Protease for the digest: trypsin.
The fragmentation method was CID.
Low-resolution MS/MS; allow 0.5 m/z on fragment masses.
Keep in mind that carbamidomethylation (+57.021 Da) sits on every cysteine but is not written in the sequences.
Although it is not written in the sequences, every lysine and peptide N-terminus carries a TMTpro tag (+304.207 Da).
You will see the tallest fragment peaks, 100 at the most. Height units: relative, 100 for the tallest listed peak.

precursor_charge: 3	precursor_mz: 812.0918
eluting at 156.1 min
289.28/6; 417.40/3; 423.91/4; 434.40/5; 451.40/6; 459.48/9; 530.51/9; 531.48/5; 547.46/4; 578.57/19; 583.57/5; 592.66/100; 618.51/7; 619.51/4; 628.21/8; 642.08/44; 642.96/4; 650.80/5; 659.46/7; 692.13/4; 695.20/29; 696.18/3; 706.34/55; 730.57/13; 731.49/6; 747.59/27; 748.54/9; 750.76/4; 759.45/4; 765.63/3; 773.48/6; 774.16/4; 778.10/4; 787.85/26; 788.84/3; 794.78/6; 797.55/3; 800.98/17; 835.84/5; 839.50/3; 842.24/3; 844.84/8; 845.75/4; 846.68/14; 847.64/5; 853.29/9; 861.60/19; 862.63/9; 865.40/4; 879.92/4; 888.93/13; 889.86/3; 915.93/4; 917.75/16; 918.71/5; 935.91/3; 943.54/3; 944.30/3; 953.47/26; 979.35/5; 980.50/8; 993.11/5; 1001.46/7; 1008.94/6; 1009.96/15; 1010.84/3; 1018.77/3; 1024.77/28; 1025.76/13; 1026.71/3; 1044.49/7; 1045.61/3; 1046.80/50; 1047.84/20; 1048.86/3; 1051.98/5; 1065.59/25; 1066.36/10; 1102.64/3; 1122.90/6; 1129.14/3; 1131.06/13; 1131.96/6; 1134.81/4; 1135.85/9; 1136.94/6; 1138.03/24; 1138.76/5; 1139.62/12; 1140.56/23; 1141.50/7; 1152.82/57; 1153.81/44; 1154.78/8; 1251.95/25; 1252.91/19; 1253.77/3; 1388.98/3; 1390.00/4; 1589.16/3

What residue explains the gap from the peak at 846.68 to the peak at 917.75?
Spacing 71.07 -> alanine (A), residue mass 71.04.

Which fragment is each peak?
y3 = 417.40 | y4 = 530.51 | y6 = 730.57 | y7 = 861.60 | y8 = 1024.77 | y9 = 1152.82 | y10 = 1251.95 | y11 = 1388.98 | y11 2+ = 695.20 | y14 2+ = 844.84 | b1 = 434.40 | b2 = 547.46 | b3 = 618.51 | b4 = 747.59 | b5 = 846.68 | b6 = 917.75 | b6 2+ = 459.48 | b7 = 1046.80 | b8 2+ = 592.66 | b9 2+ = 642.08 | b10 2+ = 706.34 | b11 2+ = 787.85 | b12 2+ = 853.29 | b13 2+ = 888.93 | b14 2+ = 953.47 | b15 2+ = 1009.96 | b17 2+ = 1131.06 | y9-H2O = 1134.81 | a7 = 1018.77 | b3 M+1 = 619.51 | y6 M+1 = 731.49 | b4 M+1 = 748.54 | b5 M+1 = 847.64 | y7 M+1 = 862.63 | b6 M+1 = 918.71 | y8 M+1 = 1025.76 | b7 M+1 = 1047.84 | y9 M+1 = 1153.81 | y10 M+1 = 1252.91 | y11 M+1 = 1390.00

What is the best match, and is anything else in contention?
ELAEVAEHVQYMAELIER
Confidence: 99%
Could also be: none in contention

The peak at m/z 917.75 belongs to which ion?
m/z 917.75: b6, the first 6 residues (ELAEVA), charge 1+.

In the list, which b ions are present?
b1, b2, b3, b4, b5, b6, b7, b8, b9, b10, b11, b12, b13, b14, b15 and b17.

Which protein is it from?
Geminin (GMNN, O75496), residues 140 to 157.